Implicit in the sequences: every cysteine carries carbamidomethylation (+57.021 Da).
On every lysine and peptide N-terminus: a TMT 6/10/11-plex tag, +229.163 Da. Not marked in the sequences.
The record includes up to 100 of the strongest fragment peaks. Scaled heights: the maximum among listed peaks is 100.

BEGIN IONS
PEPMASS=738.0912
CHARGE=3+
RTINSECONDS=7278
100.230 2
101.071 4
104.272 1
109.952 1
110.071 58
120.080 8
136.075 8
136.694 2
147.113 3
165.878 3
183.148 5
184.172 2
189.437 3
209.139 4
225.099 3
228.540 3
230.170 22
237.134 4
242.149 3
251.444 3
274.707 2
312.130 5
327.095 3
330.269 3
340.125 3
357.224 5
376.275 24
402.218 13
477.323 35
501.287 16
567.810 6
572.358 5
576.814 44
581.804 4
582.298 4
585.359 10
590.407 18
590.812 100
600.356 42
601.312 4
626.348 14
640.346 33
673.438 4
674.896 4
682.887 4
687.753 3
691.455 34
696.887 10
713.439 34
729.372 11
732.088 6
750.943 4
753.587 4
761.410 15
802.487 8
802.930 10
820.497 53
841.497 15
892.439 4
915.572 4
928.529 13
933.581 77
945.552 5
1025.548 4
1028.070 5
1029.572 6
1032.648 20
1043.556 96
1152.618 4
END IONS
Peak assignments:
m/z 376.275: y1 +K
m/z 477.323: y2 +T
m/z 590.407: y3 +L
m/z 691.455: y4 +T
m/z 820.497: y5 +E
m/z 933.581: y6 +I
m/z 1032.648: y7 +V
m/z 585.359: y8^2+ +H
m/z 402.218: b2 +GD
m/z 501.287: b3 +V
m/z 600.356: b4 +V
m/z 713.439: b5 +L
m/z 841.497: b6 +Q
m/z 928.529: b7 +S
m/z 1043.556: b8 +D
m/z 590.812: b9^2+ +H
m/z 640.346: b10^2+ +V
m/z 696.887: b11^2+ +I
m/z 761.410: b12^2+ +E
m/z 673.438: y4-18
m/z 802.487: y5-18
m/z 915.572: y6-18
m/z 1025.548: b8-18
m/z 581.804: b9-18^2+
m/z 582.298: b9-17^2+
m/z 802.930: b13-18^2+
m/z 572.358: a4
m/z 732.088: p-18^3+
m/z 209.139: int HV-28
m/z 237.134: int HV
m/z 242.149: int LQ
m/z 340.125: int SDH
m/z 101.071: imm Q
m/z 110.071: imm H
m/z 230.170: cleaved tag
Assignment: GDVVLQSDHVIETLTK, probability 99%
Monoisotopic mass: 2211.2516 Da | Explained intensity: 81% | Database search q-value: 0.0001 | Species: Felis catus | Measured neutral mass: 2211.252 Da | Residues the ladder does not order: G1-D2

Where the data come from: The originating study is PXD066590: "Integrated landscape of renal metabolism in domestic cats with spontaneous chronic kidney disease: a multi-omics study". Source organism: Felis catus. The sample: material: kidney medulla. Digestion enzyme: trypsin. These spectra were measured on Orbitrap Fusion Lumos.